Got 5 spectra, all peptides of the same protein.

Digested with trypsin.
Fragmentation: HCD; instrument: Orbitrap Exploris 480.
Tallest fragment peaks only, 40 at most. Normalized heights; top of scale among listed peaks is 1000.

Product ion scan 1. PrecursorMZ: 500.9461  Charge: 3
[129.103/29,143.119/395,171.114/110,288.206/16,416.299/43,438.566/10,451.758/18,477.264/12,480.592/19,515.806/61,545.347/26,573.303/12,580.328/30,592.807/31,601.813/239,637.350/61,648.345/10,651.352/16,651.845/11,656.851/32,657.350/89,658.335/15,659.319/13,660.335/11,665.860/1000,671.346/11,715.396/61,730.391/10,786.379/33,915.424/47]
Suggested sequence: AVGNETRLDEIRK (firm)
Ions assigned:
* 416.299 = y3
* 545.347 = y4
* 515.806 = y8^2
* 580.328 = y9^2
* 637.350 = y10^2
* 665.860 = y11^2
* 715.396 = y12^2
* 477.264 = y12^3
* 171.114 = b2
* 129.103 = y1-H2O
* 656.851 = y11-H2O^2
* 657.350 = y11-NH3^2
* 143.119 = a2

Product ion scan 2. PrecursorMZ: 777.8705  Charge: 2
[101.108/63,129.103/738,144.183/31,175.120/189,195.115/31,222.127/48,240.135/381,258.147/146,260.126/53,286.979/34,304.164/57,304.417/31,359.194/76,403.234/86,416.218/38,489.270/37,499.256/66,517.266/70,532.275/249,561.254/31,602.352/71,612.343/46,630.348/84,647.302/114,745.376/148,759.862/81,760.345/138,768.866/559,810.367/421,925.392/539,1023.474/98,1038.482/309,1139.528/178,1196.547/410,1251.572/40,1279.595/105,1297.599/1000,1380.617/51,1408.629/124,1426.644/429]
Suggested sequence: KETGTIDYDEVER (firm)
Ions assigned:
* 175.120 = y1
* 304.164 = y2
* 403.234 = y3
* 532.275 = y4
* 647.302 = y5
* 810.367 = y6
* 925.392 = y7
* 1038.482 = y8
* 1139.528 = y9
* 1196.547 = y10
* 1297.599 = y11
* 1426.644 = y12
* 258.147 = b2
* 359.194 = b3
* 416.218 = b4
* 517.266 = b5
* 630.348 = b6
* 745.376 = b7
* 1023.474 = b9
* 1251.572 = b11
* 1380.617 = b12
* 561.254 = y9-H2O^2
* 1279.595 = y11-H2O
* 1408.629 = y12-H2O
* 240.135 = b2-H2O
* 499.256 = b5-H2O
* 612.343 = b6-H2O
* 101.108 = a1
* 489.270 = a5
* 602.352 = a6
* 768.866 = precursor-H2O^2
* 260.126 = int. TGT

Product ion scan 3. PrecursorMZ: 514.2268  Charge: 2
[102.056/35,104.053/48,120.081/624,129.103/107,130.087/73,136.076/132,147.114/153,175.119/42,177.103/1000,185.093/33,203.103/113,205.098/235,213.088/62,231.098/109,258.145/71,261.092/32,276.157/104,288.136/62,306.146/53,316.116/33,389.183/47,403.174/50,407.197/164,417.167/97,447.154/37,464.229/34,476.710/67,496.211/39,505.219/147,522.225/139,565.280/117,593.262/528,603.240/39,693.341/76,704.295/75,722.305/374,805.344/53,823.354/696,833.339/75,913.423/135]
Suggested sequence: GFTEADMEK (firm)
Ions assigned:
* 147.114 = y1
* 276.157 = y2
* 407.197 = y3
* 522.225 = y4
* 593.262 = y5
* 722.305 = y6
* 823.354 = y7
* 205.098 = b2
* 306.146 = b3
* 129.103 = y1-H2O
* 130.087 = y1-NH3
* 258.145 = y2-H2O
* 389.183 = y3-H2O
* 704.295 = y6-H2O
* 805.344 = y7-H2O
* 403.174 = y7-H2O^2
* 476.710 = y8-H2O^2
* 288.136 = b3-H2O
* 603.240 = b6-H2O
* 177.103 = a2
* 505.219 = precursor-H2O^2
* 203.103 = int. TE-CO
* 213.088 = int. TE-H2O
* 231.098 = int. TE
* 261.092 = int. ME
* 316.116 = int. EAD
* 447.154 = int. EADM
* 102.056 = Imm-E
* 104.053 = Imm-M
* 120.081 = Imm-F
Likely also present: IGYQTMTGR, 2+, precursor 513.76. Ions: y1 175.119, y4 464.229, y5 565.280, y6 693.341, y8 913.423

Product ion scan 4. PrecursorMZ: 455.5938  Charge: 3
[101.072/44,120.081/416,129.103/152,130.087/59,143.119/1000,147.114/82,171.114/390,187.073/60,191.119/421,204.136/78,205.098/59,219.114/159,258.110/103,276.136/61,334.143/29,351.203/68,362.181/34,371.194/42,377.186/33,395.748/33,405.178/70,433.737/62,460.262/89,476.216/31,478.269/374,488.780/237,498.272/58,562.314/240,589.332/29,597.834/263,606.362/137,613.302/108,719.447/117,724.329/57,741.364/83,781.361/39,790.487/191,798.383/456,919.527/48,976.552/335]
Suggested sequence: AVAFGEALKPSFK (firm)
Ions assigned:
* 147.114 = y1
* 478.269 = y4
* 606.362 = y5
* 719.447 = y6
* 790.487 = y7
* 395.748 = y7^2
* 919.527 = y8
* 976.552 = y9
* 488.780 = y9^2
* 562.314 = y10^2
* 597.834 = y11^2
* 171.114 = b2
* 129.103 = y1-H2O
* 130.087 = y1-NH3
* 143.119 = a2
* 187.073 = int. GE
* 191.119 = int. AF-CO
* 205.098 = int. FG
* 219.114 = int. AF
* 258.110 = int. GEA
* 276.136 = int. AFG
* 334.143 = int. FGE
* 371.194 = int. GEAL
* 405.178 = int. AFGE
* 120.081 = Imm-F
Likely also present: LGQDFFGK, 2+, precursor 456.24. Ions: y2 204.136, y3 351.203, y4 498.272, y5 613.302, y6 741.364, y7 798.383

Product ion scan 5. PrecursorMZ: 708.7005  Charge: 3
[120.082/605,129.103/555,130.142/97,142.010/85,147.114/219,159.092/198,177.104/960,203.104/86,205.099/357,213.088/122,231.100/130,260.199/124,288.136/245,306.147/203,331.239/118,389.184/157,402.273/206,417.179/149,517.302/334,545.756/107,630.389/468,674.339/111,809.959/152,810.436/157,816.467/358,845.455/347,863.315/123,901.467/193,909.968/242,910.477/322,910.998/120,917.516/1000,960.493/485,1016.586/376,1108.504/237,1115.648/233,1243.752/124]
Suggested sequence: GFTEADMEKVVTWIDAAIK (firm)
Ions assigned:
* 147.114 = y1
* 260.199 = y2
* 331.239 = y3
* 402.273 = y4
* 517.302 = y5
* 630.389 = y6
* 816.467 = y7
* 917.516 = y8
* 1016.586 = y9
* 1115.648 = y10
* 1243.752 = y11
* 845.455 = y15^2
* 909.968 = y16^2
* 960.493 = y17^2
* 205.099 = b2
* 306.147 = b3
* 1108.504 = b10
* 129.103 = y1-H2O
* 901.467 = y16-NH3^2
* 288.136 = b3-H2O
* 417.179 = b4-H2O
* 545.756 = b10-H2O^2
* 177.104 = a2
* 203.104 = int. TE-CO
* 213.088 = int. TE-H2O
* 231.100 = int. TE
* 120.082 = Imm-F
* 159.092 = Imm-W
* 910.477 = y16^2 iso1

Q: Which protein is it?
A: Serine hydroxymethyltransferase (glyA, A0A4P6HII6, Solidesulfovibrio carbinolicus).

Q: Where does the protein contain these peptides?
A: KETGTIDYDEVER (145-157), AVAFGEALKPSFK (267-279), GFTEADMEK (367-375), GFTEADMEKVVTWIDAAIK (367-385), AVGNETRLDEIRK (386-398).

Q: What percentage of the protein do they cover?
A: Coverage by residue: 58 of 412 (14%).